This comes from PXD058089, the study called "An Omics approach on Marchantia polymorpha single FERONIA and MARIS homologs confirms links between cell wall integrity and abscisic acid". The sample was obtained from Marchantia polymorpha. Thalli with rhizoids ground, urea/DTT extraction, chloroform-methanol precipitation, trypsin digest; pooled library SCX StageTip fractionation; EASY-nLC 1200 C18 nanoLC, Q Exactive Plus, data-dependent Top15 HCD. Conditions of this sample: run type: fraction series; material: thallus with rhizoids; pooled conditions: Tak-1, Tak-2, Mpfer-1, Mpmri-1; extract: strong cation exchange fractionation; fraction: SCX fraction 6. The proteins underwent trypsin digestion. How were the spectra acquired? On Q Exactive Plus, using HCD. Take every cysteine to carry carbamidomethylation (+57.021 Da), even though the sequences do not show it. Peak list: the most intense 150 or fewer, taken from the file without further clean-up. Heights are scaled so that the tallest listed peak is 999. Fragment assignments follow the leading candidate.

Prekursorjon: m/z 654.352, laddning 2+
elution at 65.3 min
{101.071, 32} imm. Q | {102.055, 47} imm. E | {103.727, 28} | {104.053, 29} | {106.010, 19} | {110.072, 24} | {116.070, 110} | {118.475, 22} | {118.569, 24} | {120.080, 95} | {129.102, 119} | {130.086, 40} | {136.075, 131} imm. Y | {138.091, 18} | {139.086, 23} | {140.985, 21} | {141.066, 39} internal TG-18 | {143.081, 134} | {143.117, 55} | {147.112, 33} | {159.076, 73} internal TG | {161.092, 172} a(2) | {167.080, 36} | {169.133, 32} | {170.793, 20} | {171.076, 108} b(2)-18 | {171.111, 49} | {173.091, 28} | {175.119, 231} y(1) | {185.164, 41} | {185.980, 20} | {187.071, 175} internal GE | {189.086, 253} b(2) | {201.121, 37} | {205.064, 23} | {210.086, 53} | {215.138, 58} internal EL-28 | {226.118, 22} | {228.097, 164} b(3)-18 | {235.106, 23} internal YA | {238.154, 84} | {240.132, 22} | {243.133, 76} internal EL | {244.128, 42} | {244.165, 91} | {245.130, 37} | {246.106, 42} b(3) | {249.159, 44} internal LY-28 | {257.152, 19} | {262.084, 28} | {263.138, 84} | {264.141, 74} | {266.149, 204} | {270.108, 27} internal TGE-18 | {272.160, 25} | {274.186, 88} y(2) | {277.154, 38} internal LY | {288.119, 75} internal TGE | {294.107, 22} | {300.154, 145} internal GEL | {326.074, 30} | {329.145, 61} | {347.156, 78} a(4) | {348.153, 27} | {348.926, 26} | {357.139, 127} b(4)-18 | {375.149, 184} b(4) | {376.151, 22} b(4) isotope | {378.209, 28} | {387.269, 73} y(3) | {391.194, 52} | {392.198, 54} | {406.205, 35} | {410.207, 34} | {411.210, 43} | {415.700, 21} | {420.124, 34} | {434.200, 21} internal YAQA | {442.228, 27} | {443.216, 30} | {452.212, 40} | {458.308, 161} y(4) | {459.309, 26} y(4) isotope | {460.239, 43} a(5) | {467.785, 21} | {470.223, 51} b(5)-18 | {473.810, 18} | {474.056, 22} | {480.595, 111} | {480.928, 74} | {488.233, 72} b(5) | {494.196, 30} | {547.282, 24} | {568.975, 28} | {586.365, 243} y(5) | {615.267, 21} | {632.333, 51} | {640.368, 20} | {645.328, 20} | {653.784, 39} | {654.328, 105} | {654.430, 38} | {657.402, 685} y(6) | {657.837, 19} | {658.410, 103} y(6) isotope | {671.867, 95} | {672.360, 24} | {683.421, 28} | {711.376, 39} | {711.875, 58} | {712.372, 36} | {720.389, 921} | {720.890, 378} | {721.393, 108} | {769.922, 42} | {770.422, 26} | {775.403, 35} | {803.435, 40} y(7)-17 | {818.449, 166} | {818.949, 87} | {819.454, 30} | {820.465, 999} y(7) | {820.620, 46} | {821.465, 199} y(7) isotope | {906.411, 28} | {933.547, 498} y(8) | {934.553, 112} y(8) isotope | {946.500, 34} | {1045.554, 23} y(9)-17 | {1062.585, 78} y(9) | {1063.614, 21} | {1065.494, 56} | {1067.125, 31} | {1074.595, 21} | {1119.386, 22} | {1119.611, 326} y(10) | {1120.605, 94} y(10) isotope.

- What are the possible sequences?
  STGELYAQAIVR
Probability: 99%
Other candidates: none